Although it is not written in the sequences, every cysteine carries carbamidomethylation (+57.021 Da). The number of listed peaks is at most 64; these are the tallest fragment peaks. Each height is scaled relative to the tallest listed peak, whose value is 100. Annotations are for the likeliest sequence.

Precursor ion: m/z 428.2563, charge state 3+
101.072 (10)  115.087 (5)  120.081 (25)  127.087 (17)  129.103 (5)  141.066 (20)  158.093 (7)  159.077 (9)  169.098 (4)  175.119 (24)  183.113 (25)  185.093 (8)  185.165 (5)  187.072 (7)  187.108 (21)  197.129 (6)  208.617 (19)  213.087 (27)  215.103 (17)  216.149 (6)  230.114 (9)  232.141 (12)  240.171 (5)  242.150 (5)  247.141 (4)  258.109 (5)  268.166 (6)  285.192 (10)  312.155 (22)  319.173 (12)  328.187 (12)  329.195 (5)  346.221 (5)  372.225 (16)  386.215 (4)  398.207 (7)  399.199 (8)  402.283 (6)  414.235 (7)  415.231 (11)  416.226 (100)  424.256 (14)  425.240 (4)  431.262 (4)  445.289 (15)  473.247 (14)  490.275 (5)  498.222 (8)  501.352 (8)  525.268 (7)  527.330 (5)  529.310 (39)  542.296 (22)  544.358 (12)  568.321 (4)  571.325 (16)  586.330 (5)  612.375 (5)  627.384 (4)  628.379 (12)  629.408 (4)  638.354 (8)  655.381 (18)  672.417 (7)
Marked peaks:
101.07,Imm-Q
158.09,y1-NH3
175.12,y1
185.09,int. PS
208.62,y4^2
230.11,int. EQ-CO
232.14,y2
242.15,int. QI
258.11,int. EQ
268.17,b2-NH3
285.19,b2
319.17,y3
399.20,y4-NH3
414.24,b3
416.23,y4
525.27,b4-NH3
529.31,y5
542.30,b4
627.38,a5
628.38,y6
638.35,b5-NH3
655.38,b5
Likeliest peptide: LK(+43.01)EQIVLPSGR (prob. 0.50); or (+43.01)-LKEQIVLPSGR (prob. 0.40)

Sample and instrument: Organism: Methanococcus maripaludis. Sample details: strain: JJ (DSM 2067); genome: CP026606; material: cells; medium: McSe medium. Proteins were digested with trypsin. Note that the data were acquired on Q Exactive with HCD fragmentation.